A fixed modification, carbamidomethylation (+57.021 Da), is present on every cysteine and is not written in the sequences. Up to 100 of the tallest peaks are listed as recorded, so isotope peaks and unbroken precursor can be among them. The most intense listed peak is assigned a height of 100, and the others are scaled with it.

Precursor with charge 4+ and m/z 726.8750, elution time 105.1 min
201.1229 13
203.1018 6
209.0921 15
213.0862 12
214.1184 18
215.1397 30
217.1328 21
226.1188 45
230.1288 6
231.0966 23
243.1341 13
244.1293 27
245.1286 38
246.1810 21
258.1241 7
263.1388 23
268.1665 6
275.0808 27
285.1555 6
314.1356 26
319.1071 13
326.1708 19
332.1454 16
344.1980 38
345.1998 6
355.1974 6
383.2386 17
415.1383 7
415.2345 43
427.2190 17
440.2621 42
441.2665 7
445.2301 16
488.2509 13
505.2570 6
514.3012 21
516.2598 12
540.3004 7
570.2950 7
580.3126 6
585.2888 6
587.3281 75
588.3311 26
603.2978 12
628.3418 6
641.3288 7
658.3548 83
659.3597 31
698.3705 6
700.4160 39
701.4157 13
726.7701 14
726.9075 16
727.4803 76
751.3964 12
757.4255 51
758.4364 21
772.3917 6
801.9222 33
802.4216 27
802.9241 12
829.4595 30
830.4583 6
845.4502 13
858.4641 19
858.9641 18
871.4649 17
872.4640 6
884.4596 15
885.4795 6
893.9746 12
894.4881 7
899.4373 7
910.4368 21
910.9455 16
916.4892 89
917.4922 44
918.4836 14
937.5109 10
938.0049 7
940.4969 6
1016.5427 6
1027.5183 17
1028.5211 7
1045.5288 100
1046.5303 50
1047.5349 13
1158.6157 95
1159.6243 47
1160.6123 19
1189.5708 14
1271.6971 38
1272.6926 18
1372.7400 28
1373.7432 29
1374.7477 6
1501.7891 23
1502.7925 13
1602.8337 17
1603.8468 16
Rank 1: DKPFVAVNCSALTETLLESELFGHVK (99%)
Monoisotopic mass: 2903.4739 Da; Intensity explained: 81%; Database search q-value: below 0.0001; Source protein: DNA-binding reponse regulator HsfA (hsfA, Q1D1F9); Protein's organism: Myxococcus xanthus; Neutral mass: 2903.471 Da; Residues the ladder does not order: D1-K2, P3-F4, L21-F22, V25-K26
Fragment matches:
203.10 → internal-TE-CO
213.09 → internal-TE-H2O
214.12 → internal-VN
215.14 → internal-LT
217.13 → internal-PF-CO
226.12 → b2-H2O
231.10 → internal-TE
243.13 → internal-LE
244.13 → b2
245.13 → internal-PF
246.18 → y2
275.08 → internal-NC
285.16 → b5-H2O²⁺
314.14 → internal-TET-H2O
319.11 → internal-CSA
332.15 → internal-TET
344.20 → internal-PFV
345.20 → internal-PFV iso1
383.24 → y3
415.23 → y7²⁺
440.26 → y4
441.27 → y4 iso1
445.23 → internal-LTET
488.25 → b4
514.30 → internal-PFVAV
516.26 → b9²⁺
570.30 → b5-NH3
587.33 → b5
588.33 → b5 iso1
628.34 → internal-PFVAVN
641.33 → b6-NH3
658.35 → b6
659.36 → b6 iso1
700.42 → y6
701.42 → y6 iso1
751.40 → y13²⁺
757.43 → b7
801.92 → y14²⁺
802.42 → y14²⁺ iso1
802.92 → y14²⁺ iso2
829.46 → y7
830.46 → y7 iso1
858.46 → y15²⁺
858.96 → y15²⁺ iso1
871.46 → b8
872.46 → b8 iso1
885.48 → y16-NH3²⁺
893.97 → y16²⁺
916.49 → y8
917.49 → y8 iso1
937.51 → y17²⁺
938.00 → y17²⁺ iso1
1027.52 → y9-H2O
1028.52 → y9-H2O iso1
1045.53 → y9
1046.53 → y9 iso1
1047.53 → y9 iso2
1158.62 → y10
1159.62 → y10 iso1
1189.57 → b11
1271.70 → y11
1272.69 → y11 iso1
1372.74 → y12
1373.74 → y12 iso1
1374.75 → y12 iso2
1501.79 → y13
1502.79 → y13 iso1
1602.83 → y14
1603.85 → y14 iso1

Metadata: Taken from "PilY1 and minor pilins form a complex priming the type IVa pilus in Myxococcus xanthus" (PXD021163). The sample material stems from Myxococcus xanthus DK 1622. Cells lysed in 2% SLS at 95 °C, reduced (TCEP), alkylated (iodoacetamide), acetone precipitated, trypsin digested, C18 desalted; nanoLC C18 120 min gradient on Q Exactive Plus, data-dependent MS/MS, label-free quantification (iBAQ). Digested with trypsin.